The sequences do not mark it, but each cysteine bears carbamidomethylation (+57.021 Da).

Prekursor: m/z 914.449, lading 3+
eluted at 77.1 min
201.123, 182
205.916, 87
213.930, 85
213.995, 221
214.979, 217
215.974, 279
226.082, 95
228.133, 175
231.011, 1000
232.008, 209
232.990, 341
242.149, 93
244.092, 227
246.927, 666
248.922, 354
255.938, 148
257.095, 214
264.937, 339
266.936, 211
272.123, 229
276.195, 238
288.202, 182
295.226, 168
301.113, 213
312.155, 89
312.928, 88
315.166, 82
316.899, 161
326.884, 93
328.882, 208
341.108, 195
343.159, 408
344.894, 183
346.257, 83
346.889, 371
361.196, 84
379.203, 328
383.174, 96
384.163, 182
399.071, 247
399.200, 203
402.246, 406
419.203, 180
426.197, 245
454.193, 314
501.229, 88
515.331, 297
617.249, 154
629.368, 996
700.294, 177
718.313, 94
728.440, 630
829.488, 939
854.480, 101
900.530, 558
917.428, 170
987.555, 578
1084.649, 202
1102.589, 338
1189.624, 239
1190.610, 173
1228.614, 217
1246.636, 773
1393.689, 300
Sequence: QDGGLYTLSLGNEFGSDSATVNINIR (99%)
Formula: C117H185N33O43 | Calculated monoisotopic mass: 2740.3304 Da | Intensity explained: 50% | Bond coverage: 14 of 25 | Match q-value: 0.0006 | Measured neutral mass: 2740.325 Da | Order taken from the database: Q1-D2, G4-E13, I25-R26
Annotation: 201.123: int LS, 226.082: b(2)-H2O, 228.133: int NI, 244.092: b(2), 288.202: y(2), 301.113: b(3), 315.166: int TVN, 341.108: b(4)-NH3, 343.159: int DGGL, 402.246: y(3), 454.193: b(5)-NH3, 515.331: y(4), 617.249: b(6)-NH3, 629.368: y(5), 728.440: y(6), 829.488: y(7), 900.530: y(8), 917.428: b(9)-H2O, 987.555: y(9), 1102.589: y(10), 1189.624: y(11), 1228.614: y(12)-H2O, 1246.636: y(12), 1393.689: y(13)

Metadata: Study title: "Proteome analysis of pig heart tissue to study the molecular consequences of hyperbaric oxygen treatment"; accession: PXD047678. The origin of the sample is Sus scrofa domesticus. The sample: material: heart tissue (left ventricle); treatment: control (normobaric ventilation); extract: Triton X-100 soluble supernatant. The proteins were cleaved with trypsin. Instrument: Q Exactive, HCD.